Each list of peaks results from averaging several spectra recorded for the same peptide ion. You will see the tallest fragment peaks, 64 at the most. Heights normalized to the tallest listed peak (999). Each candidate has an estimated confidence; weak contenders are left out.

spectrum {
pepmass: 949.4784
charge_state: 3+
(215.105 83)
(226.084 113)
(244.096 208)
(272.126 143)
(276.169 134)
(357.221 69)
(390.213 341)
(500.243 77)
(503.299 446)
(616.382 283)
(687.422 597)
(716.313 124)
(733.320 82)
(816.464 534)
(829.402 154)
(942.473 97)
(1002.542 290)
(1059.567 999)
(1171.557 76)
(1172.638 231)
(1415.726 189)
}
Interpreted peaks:
- y2 +TR, 276.169
- y3 +N, 390.213
- y4 +L, 503.299
- y5 +L, 616.382
- y6 +A, 687.422
- y7 +E, 816.464
- y8 +W, 1002.542
- y9 +G, 1059.567
- y10 +L, 1172.638
- y12 +NE, 1415.726
- b2 +VD, 215.105
- b3 +G, 272.126
- b5 +LD, 500.243
- b7 +SE, 716.313
- b8 +L, 829.402
- b9 +L, 942.473
- b11 +ND, 1171.557
- int(NE-18), 226.084
- int(NE), 244.096
Suggested sequence: VDGLDSELLNDFINELGWEALLNTR
How sure: firm, 99%
PTMs: none | Chemical formula: C126H196N32O43 | Share of listed intensity explained: 97% | Stretches of unproven order: V1-D2, L4-D5, S6-E7, N10-D11, F12-I13, N14-E15, T24-R25

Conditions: Organism(s): Escherichia coli. Which fragmentation method? HCD.